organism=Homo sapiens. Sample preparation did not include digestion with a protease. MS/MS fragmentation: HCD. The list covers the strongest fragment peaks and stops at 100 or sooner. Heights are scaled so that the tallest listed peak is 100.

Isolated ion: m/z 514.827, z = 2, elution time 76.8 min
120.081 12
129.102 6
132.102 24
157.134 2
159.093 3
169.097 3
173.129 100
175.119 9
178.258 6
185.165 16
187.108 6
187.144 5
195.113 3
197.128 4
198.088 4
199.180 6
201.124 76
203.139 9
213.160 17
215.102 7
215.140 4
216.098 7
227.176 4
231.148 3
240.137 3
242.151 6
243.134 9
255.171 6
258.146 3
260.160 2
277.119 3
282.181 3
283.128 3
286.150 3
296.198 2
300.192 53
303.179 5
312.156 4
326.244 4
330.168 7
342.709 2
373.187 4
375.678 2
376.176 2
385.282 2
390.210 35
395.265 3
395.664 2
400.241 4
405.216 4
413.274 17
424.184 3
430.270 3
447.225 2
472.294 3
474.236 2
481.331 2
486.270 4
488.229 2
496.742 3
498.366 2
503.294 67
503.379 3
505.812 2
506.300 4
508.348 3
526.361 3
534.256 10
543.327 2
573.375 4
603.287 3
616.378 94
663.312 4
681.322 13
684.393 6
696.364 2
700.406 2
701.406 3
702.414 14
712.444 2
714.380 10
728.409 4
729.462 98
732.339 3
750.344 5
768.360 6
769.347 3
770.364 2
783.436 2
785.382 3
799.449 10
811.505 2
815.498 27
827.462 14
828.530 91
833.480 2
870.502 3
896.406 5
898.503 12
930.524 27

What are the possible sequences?
SIVLILSQR [99%]

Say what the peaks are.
[(173.129, "a2"), (175.119, "y1"), (185.165, "internal-IV-CO"), (198.088, "internal-SQ-H2O"), (199.180, "internal-LI-CO"), (201.124, "b2"), (213.160, "internal-IV"), (216.098, "internal-SQ"), (227.176, "internal-LI"), (282.181, "b3-H2O"), (286.150, "y2-NH3"), (300.192, "b3"), (303.179, "y2"), (326.244, "internal-IVL"), (373.187, "y3-NH3"), (385.282, "a4"), (390.210, "y3"), (395.265, "b4-H2O"), (413.274, "b4"), (486.270, "y4-NH3"), (498.366, "a5"), (503.294, "y4"), (508.348, "b5-H2O"), (526.361, "b5"), (616.378, "y5"), (729.462, "y6"), (811.505, "y7-NH3"), (828.530, "y7")]
Likely interfering peptide: VDLERTIAL (2+), giving y1 132.102, y2 203.139, b2 215.102, y5 573.375, y6 702.414, b6 714.380, y7 815.498, b7 827.462, b8 898.503, y8 930.524